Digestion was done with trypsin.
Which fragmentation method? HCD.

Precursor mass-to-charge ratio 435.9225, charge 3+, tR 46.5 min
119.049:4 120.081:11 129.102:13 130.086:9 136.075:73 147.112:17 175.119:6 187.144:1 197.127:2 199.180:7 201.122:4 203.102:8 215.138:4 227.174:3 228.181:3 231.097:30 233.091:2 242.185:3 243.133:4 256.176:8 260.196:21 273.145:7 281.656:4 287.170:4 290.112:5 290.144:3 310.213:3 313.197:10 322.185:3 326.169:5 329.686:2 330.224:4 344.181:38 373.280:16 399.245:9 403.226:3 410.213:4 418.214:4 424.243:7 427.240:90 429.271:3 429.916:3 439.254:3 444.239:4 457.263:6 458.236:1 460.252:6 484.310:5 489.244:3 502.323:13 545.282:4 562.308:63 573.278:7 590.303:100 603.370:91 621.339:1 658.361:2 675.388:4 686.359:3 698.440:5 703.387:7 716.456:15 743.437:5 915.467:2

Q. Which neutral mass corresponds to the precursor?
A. Evaluating 3 × (m/z − 1.00728) gives 1304.746 Da.

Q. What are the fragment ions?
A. y1 +K at 147.112; y2 +L at 260.196; y3 +L at 373.280; y3++ at 187.144; y4 +E at 502.323; y5 +T at 603.370; y6 +L at 716.456; b2 +RV at 256.176; b3 +G at 313.197; b4 +N at 427.240; b5 +Y at 590.303; b6 +L at 703.387; y1-H2O at 129.102; y1-NH3 at 130.086; y2-H2O at 242.185; y4-H2O at 484.310; y6-H2O at 698.440; b2-NH3++ at 120.081; b4-NH3 at 410.213; b5-NH3 at 573.278; b6-NH3 at 686.359; b8-H2O at 915.467; b8-H2O++ at 458.236; a2 at 228.181; a4 at 399.245; a5 at 562.308; a6 at 675.388; p-H2O+++ at 429.916; int(LT-H2O) at 197.127; int(LL-CO) at 199.180; int(TE-CO) at 203.102; int(LT) at 215.138; int(LL) at 227.174; int(TE) at 231.097; int(EL) at 243.133; int(LTE-H2O) at 326.169; int(LTE) at 344.181; int(LTEL) at 457.263; imm Y at 136.075

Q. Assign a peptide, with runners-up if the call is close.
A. RVGNYLTELLK
Assignment confidence: 0.99

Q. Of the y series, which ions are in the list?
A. y1, y2, y3, y4, y5 and y6.

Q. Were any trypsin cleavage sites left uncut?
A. 1, C-terminal to R1.

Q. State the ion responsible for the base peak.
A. m/z 590.303 is identified as b5, representing the first 5 residues (RVGNY), charge 1+.

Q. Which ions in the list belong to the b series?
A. b2, b3, b4, b5 and b6.